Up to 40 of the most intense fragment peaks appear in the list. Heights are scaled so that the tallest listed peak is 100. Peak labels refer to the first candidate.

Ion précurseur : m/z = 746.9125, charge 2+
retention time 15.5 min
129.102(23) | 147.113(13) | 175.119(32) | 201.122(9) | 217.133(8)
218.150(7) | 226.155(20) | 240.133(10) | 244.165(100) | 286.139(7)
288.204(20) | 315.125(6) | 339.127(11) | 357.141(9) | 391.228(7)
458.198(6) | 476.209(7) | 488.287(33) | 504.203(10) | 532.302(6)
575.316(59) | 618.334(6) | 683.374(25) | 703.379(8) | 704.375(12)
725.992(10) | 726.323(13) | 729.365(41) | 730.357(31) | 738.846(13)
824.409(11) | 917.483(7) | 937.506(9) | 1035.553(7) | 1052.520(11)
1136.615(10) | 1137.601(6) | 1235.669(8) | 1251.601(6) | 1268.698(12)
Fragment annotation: 147.113 (y1) | 1035.553 (y10) | 1136.615 (y11) | 1235.669 (y12) | 618.334 (y12²⁺) | 917.483 (b9) | 129.102 (y1-H2O) | 240.133 (b2-H2O)
Proposed peptide: KEVTSSTALIQTSK, probability 90%
Elemental formula: C63H113N17O24
Calculated monoisotopic mass: 1491.8144 Da
Intensity explained: 13%
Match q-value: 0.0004
Protein: IF rod domain-containing protein (KRT13, A0A3Q1LJB2)
Location: 301-314
Taxon: Bos taurus
Observed mass: 1491.810 Da
Specificity: one end was not made by the enzyme

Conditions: Sample source (organism): Bos taurus. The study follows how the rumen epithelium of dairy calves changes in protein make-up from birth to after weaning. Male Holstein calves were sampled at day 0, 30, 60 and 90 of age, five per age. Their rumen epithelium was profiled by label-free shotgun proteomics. Sample details: strain: Holstein; material: rumen epithelium. Proteolytic enzyme: trypsin. Instrument = Q Exactive HF; fragmentation = HCD.